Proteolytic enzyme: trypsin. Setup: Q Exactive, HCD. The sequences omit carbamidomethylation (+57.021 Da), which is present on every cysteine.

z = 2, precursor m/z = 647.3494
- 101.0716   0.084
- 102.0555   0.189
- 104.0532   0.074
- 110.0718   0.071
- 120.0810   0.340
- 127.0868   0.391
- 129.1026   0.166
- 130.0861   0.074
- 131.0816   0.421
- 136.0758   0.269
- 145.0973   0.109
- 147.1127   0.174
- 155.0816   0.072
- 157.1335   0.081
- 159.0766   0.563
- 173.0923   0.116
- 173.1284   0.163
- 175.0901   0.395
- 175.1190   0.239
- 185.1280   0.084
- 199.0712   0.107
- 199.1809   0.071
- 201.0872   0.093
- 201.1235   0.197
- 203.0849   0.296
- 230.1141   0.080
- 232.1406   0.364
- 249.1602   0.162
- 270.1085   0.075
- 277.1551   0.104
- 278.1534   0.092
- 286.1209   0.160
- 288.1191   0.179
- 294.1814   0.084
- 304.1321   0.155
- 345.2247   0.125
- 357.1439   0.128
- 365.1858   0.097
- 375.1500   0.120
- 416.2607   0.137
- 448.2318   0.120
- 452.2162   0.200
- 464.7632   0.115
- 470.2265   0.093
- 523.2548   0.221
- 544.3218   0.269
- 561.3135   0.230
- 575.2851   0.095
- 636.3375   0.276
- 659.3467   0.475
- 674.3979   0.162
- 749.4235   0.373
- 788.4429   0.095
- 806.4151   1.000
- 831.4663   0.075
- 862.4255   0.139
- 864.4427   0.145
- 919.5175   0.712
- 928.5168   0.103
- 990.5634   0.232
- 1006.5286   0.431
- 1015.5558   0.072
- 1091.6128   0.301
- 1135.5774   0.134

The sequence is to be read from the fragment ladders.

The precursor's neutral mass is 1292.684 Da, given m/z 647.3494 and charge 2+.

Here is the y series, read from the C-terminus and starting from water plus a proton (19.018):
y1 147.1127: +128.0949 = K
y2 278.1534: +131.0407 = M
y3 365.1858: +87.0324 = S
y4 452.2162: +87.0304 = S
y5 523.2548: +71.0386 = A
y6 636.3375: +113.0827 = L/I
y7 749.4235: +113.0860 = L/I
y? 990.5634: +241.1399 = tentatively L/I + Q, order unknown
y? 1091.6128: +101.0494 = T
From the end of the y ladder to the whole peptide (MH+): 202.08 = tentatively A + M, or D + S, or T + T, order unknown

Starting from a proton (1.007), the b series reads from the N-terminus:
b2 203.0849: +202.0776 = tentatively A + M, or D + S, or T + T, order unknown
b3 304.1321: +101.0472 = T

Putting the steps together: (202.0776 Da)T(241.1399 Da)LLASSMK. This is not a full sequence. L is written for L/I.

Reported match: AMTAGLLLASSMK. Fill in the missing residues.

AM weighs 202.078, for the gap of 202.0776.
AGL weighs 241.143, for the gap of 241.1399.
The whole peptide comes to 1292.683 Da, against 1292.684 measured.

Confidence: 0.99
Interpreted peaks:
mz,ion
104.0532,imm(M)
129.1026,y1-H2O
130.0861,y1-NH3
147.1127,y1
175.0901,a2
203.0849,b2
230.1141,TAG internal
278.1534,y2
286.1209,b3-H2O
304.1321,b3
365.1858,y3
452.2162,y4
523.2548,y5
636.3375,y6
749.4235,y7
990.5634,y10
1091.6128,y11